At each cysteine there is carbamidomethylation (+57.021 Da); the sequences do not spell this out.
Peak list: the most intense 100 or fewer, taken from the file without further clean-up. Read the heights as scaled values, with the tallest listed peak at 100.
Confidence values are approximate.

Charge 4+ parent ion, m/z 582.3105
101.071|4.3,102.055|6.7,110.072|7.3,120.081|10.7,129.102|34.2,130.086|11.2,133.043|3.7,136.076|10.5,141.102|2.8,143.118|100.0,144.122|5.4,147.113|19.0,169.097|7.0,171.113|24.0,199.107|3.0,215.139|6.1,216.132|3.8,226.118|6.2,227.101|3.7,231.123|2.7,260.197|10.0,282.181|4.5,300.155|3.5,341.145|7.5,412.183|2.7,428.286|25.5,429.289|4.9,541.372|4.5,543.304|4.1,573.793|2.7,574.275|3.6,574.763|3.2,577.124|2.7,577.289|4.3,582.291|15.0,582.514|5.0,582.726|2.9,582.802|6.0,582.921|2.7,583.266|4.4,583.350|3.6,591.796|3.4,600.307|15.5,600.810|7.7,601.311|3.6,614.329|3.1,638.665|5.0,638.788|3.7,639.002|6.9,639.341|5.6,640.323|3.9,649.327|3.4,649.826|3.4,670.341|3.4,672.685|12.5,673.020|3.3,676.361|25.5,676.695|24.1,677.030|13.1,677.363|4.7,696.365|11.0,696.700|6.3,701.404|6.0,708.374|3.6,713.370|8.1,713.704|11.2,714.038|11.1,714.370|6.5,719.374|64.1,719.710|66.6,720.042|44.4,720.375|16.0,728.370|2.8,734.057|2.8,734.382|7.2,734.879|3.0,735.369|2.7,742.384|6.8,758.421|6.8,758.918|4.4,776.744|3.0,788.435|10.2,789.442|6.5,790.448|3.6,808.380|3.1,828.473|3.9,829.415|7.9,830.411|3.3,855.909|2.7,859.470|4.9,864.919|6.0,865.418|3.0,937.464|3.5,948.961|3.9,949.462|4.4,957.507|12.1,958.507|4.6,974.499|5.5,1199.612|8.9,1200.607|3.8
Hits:
  GLELRSQQSKPQDASCLPALK	0.99
Modifications: only the fixed ones | Chemical formula: C98H168N30O33S | Precursor mass error: +0.8 ppm | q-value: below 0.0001 | Stretches of unproven order: G1-L2, R5-K10, P11-Q12, P18-A19
Peak labels: [(143.118, "a2"), (719.710, "y19^3 M+1"), (719.374, "y19^3"), (720.042, "y19^3 M+2"), (129.102, "y1-H2O"), (428.286, "y4"), (676.361, "y18^3"), (676.695, "y18^3 M+1"), (171.113, "b2"), (147.113, "y1"), (720.375, "y19^3 M+3"), (600.307, "y11^2"), (677.030, "y18^3 M+2"), (130.086, "y1-NH3"), (788.435, "y7"), (260.197, "y2"), (1199.612, "y11"), (600.810, "y11^2 M+1"), (341.145, "int PQD"), (734.382, "b13^2"), (169.097, "int PA"), (639.002, "y17^3 M+1"), (102.055, "imm E"), (789.442, "y7 M+1"), (226.118, "int PQ"), (701.404, "y6"), (639.341, "y17^3 M+2"), (974.499, "y9"), (144.122, "a2 M+1"), (638.665, "y17^3"), (859.470, "y8"), (429.289, "y4 M+1"), (677.363, "y18^3 M+3"), (541.372, "y5"), (282.181, "int LPA"), (101.071, "imm Q"), (216.132, "int SK"), (1200.607, "y11 M+1"), (133.043, "imm C(cam)"), (601.311, "y11^2 M+2"), (790.448, "y7 M+2"), (300.155, "b3"), (591.796, "y11-NH3^2"), (734.879, "b13^2 M+1"), (141.102, "int PA-CO"), (412.183, "int PQDA")]

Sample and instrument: Derived from Homo sapiens. Sample conditions: material: brain; extract: sarkosyl-insoluble fraction; clinical group: Parkinson's disease; method: label-free LC-MS/MS, Q Exactive Plus. The peptides come from proteins digested with trypsin. Fragmentation was carried out by HCD.